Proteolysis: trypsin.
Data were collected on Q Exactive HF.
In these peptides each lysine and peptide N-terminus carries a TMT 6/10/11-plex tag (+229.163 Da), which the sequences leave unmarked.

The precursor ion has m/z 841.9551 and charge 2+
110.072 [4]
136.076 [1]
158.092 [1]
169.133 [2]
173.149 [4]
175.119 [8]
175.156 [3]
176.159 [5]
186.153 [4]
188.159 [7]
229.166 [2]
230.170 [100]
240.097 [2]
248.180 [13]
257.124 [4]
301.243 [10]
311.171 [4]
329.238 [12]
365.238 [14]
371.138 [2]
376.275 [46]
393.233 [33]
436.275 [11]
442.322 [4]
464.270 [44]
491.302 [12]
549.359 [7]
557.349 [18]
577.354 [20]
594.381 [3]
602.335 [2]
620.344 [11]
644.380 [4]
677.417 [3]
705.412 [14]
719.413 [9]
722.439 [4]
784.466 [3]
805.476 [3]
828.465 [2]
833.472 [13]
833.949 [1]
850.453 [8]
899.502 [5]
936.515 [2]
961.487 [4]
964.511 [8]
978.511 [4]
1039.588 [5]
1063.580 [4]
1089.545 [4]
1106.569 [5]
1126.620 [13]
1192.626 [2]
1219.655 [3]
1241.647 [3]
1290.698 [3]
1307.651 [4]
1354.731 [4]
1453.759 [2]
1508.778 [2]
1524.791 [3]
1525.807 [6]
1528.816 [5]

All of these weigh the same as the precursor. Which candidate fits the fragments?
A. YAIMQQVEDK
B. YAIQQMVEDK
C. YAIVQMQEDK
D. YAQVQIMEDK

The answer is B. Matched b and y ions per candidate: 14 for A, 18 for B, 12 for C and 10 for D.

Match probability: 99%
Fragment ions:
136.076,imm Y
230.170,whole tag
257.124,int(QQ)
365.238,a1+
376.275,y1+
393.233,b1+
436.275,a2+
464.270,b2+
491.302,y2+
549.359,a3+
577.354,b3+
602.335,y3-H2O+
620.344,y3+
677.417,a4+
705.412,b4+
719.413,y4+
805.476,a5+
833.472,b5+
850.453,y5+
936.515,a6+
961.487,y6-NH3+
964.511,b6+
978.511,y6+
1063.580,b7+
1089.545,y7-NH3+
1106.569,y7+
1192.626,b8+
1219.655,y8+
1290.698,y9+
1307.651,b9+